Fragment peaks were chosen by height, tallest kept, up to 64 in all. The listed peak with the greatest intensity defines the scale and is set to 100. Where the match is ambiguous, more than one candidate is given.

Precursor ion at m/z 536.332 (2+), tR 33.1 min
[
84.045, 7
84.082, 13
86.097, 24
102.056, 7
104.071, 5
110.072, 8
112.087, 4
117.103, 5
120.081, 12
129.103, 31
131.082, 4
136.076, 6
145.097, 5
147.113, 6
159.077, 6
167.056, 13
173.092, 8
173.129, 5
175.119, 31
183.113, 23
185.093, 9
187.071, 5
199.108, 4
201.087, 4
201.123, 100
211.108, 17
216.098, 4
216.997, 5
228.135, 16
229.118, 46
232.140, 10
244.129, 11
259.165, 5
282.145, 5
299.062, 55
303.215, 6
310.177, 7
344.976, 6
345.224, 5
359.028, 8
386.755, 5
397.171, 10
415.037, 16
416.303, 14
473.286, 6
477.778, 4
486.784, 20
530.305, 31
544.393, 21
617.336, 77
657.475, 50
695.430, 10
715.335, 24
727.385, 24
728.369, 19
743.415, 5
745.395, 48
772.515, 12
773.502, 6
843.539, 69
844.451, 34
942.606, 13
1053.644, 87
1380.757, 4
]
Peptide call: EVADLKIKR [very high, 99%]
Bonds covered: 8 of 8
Taxon: Homo sapiens
Residues whose order the peaks leave open: none
Interpreted peaks:
  201.123 a(2)
  843.539 y(7)
  657.475 y(5)
  229.118 b(2)
  175.119 y(1)
  86.097 Imm-L/I
  544.393 y(4)
  211.108 b(2)-H2O
  416.303 y(3)
  84.082 Imm-K-NH3
  942.606 y(8)
  772.515 y(6)
  397.171 b(4)-H2O
  84.045 Imm-E-H2O
  102.056 a(1)
  303.215 y(2)
  282.145 b(3)-H2O
  386.755 y(6)²⁺
  112.087 Imm-R-NH3

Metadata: The sample was taken from Homo sapiens. Peptides analyzed as is, no protease digest. Measured on orbitrap.